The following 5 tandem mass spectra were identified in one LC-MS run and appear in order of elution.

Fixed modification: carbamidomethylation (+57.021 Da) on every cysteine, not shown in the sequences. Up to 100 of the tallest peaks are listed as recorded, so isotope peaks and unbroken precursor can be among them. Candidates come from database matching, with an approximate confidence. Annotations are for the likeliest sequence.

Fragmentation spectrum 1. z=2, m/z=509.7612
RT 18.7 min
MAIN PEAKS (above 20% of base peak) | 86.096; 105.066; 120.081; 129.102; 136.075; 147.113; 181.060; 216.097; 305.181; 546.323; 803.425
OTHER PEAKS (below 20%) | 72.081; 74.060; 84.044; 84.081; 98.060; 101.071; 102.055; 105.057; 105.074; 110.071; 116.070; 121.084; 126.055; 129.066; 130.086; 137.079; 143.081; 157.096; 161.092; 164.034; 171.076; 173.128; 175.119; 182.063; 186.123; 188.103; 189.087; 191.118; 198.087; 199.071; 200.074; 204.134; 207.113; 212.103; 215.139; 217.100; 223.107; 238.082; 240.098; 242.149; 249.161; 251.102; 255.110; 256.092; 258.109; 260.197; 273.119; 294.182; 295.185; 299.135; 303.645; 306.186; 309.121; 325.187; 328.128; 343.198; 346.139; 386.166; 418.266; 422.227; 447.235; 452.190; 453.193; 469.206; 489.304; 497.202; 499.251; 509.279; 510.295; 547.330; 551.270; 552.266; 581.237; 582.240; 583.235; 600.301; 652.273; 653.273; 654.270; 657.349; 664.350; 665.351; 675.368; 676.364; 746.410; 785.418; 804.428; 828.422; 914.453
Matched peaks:
74.060 imm. T
84.044 imm. E-H2O
84.081 imm. K-NH3
86.096 imm. L/I
101.071 imm. Q
102.055 imm. E
129.102 y1-H2O
130.086 y1-NH3
147.113 y1
186.123 y2-H2O
188.103 a2
198.087 b2-H2O
199.071 b2-NH3
200.074 b2-NH3 isotope
204.134 y2
216.097 b2
217.100 b2 isotope
240.098 internal GAE-H2O
242.149 internal GAL
255.110 b3-H2O
256.092 b3-NH3
258.109 internal GAE
273.119 b3
305.181 y3
306.186 y3 isotope
343.198 internal GALT
386.166 internal QGAE
418.266 y4
489.304 y5
546.323 y6
547.330 y6 isotope
675.368 y7
746.410 y8
785.418 y9-H2O
803.425 y9
804.428 y9 isotope
914.453 y10-NH3
Rank 1: SQGAEGALTGK [very high]
Mods: none
Protein's organism: Homo sapiens

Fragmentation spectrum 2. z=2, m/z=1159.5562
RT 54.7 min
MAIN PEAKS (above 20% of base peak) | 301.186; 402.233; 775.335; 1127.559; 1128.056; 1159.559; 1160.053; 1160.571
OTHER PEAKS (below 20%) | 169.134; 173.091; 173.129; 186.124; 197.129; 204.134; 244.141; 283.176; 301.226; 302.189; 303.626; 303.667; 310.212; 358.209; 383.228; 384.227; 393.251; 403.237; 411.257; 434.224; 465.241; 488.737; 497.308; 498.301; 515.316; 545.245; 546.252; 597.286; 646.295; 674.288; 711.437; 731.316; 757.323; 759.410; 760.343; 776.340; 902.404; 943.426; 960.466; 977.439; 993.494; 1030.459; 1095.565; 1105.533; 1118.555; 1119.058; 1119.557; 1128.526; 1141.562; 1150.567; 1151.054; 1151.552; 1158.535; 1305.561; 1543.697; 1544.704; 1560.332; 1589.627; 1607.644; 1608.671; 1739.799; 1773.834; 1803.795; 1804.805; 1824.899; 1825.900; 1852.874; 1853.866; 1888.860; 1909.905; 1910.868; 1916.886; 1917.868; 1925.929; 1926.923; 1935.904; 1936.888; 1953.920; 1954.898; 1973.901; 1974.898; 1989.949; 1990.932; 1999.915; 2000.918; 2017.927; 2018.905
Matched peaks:
169.134 internal PV-CO
186.124 y2-H2O
197.129 internal PV
204.134 y2
244.141 b2
283.176 y3-H2O
301.186 y3
302.189 y3 isotope
310.212 internal PVL
402.233 y4
403.237 y4 isotope
411.257 internal TPVL
497.308 y5-H2O
515.316 y5
545.245 b4
546.252 b4 isotope
646.295 a5
674.288 b5
711.437 y7
757.323 b6-H2O
775.335 b6
776.340 b6 isotope
902.404 b17^2+
943.426 b8
1030.459 b9
1127.559 p-CH4SO^2+
1128.056 p-CH4SO^2+ isotope
1150.567 p-H2O^2+
1151.054 p-NH3^2+
1151.552 p-NH3^2+ isotope
1159.559 p^2+
1160.053 p^2+ isotope
1305.561 b11
1739.799 b17-CH4SO
1803.795 b17
1804.805 b17 isotope
1824.899 y19-CH4SO
1825.900 y19-CH4SO isotope
1852.874 b18-CH4SO
1853.866 b18-CH4SO isotope
1916.886 b18
1953.920 b19-CH4SO
1999.915 b19-H2O
2000.918 b19-H2O isotope
2017.927 b19
Rank 1: SRWDETPASQM(ox)GGSTPVLTPGK [very high]
Mods: oxidation on M11
Protein's organism: Homo sapiens

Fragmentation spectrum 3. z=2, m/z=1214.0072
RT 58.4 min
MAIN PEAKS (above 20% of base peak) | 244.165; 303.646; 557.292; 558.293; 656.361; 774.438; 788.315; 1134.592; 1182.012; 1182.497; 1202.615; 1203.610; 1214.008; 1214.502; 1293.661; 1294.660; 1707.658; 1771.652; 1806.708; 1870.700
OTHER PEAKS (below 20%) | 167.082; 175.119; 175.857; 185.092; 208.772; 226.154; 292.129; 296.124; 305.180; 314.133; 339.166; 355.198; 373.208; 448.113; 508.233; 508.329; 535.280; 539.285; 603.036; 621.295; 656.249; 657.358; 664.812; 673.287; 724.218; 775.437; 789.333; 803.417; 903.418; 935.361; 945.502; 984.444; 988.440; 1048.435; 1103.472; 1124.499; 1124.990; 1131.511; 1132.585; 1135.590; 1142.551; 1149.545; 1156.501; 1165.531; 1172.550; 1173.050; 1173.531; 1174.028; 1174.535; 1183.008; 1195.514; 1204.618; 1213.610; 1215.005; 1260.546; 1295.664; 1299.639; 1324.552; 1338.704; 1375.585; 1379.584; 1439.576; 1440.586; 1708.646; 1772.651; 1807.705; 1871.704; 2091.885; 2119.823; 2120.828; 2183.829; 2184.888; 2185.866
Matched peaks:
226.154 y2-H2O
244.165 y2
296.124 internal PSE-H2O
314.133 internal PSE
355.198 y3-H2O
373.208 y3
448.113 internal DCGD
539.285 y5-H2O
557.292 y5
558.293 y5 isotope
656.361 y6
657.358 y6 isotope
673.287 b6
788.315 b7
935.361 b8
984.444 b9-CH4SO
988.440 y9
1048.435 b9
1103.472 y10
1124.499 y20-CH4SO^2+
1131.511 b10-CH4SO
1156.501 y20^2+
1182.012 p-CH4SO^2+
1195.514 b10
1214.008 p^2+
1214.502 p^2+ isotope
1215.005 p^2+ 2nd isotope
1260.546 b11-CH4SO
1324.552 b11
1379.584 y12
1439.576 b12
1440.586 b12 isotope
1707.658 b15-CH4SO
1771.652 b15
1772.651 b15 isotope
1870.700 b16
1871.704 b16 isotope
2183.829 b19
Rank 1: DSAQRDDM(ox)IFEDCGDVPSEPK [very high]
Mods: oxidation on M8
Protein's organism: Homo sapiens

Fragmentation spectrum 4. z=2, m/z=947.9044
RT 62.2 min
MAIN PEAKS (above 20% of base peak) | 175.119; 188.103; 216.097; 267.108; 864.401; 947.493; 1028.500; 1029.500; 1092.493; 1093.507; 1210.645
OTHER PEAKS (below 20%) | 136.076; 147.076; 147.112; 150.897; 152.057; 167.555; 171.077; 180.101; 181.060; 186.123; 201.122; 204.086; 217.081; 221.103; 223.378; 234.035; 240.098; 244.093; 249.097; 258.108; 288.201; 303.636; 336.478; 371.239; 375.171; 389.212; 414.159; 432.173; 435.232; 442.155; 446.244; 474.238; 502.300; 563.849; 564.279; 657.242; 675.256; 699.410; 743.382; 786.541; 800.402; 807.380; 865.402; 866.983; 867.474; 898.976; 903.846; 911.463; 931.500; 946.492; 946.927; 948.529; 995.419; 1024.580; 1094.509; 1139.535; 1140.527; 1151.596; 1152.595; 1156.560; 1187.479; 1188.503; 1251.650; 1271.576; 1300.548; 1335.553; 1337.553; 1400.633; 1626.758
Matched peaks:
175.119 y1
188.103 a2
216.097 b2
288.201 y2
371.239 y3-CH4SO
414.159 b4-H2O
432.173 b4
435.232 y3
564.279 y4
657.242 b6-H2O
675.256 b6
743.382 y6-CH4SO
800.402 y7-CH4SO
807.380 y6
864.401 y7
865.402 y7 isotope
1028.500 y9-CH4SO
1029.500 y9-CH4SO isotope
1092.493 y9
1156.560 y10-CH4SO
1271.576 y11-CH4SO
Rank 1: NTSEQDQPMGGWEM(ox)IR [very high]
Mods: oxidation on M14
Protein's organism: Homo sapiens

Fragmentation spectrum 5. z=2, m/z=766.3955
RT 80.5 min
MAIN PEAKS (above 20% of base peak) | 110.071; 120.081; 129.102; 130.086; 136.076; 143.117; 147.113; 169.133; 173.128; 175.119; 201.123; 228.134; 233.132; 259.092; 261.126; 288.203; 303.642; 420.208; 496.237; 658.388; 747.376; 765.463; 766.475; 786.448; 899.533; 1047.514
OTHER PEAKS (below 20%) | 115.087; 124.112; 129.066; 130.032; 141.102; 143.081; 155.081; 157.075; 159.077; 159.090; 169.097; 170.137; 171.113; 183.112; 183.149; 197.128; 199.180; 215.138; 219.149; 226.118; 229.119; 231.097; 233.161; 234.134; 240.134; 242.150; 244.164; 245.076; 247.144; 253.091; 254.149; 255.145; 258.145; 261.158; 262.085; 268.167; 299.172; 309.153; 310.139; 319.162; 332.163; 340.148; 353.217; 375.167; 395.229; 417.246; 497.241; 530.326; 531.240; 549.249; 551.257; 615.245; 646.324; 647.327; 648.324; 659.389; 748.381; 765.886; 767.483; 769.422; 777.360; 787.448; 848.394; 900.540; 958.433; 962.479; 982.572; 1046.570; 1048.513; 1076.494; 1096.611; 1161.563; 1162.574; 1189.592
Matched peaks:
175.119 y1
231.097 a2
259.092 b2
288.203 y2
417.246 y3
530.326 y4
615.245 b5-H2O
658.388 y6
659.389 y6 isotope
769.422 y7-NH3
786.448 y7
787.448 y7 isotope
899.533 y8
900.540 y8 isotope
982.572 y9-CH4SO
1046.570 y9
1096.611 y10-CH4SO
Rank 1: EELNM(ox)IQGALELR [high]
Mods: oxidation on M5
Protein's organism: Homo sapiens

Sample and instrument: Organisms in this study: Caenorhabditis elegans and Homo sapiens. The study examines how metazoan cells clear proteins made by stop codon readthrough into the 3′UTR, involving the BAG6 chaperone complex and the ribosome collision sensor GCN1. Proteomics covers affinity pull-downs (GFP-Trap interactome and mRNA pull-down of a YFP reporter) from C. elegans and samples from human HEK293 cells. The proteins underwent trypsin digestion. Acquisition details: instrument Q Exactive HF, fragmentation HCD.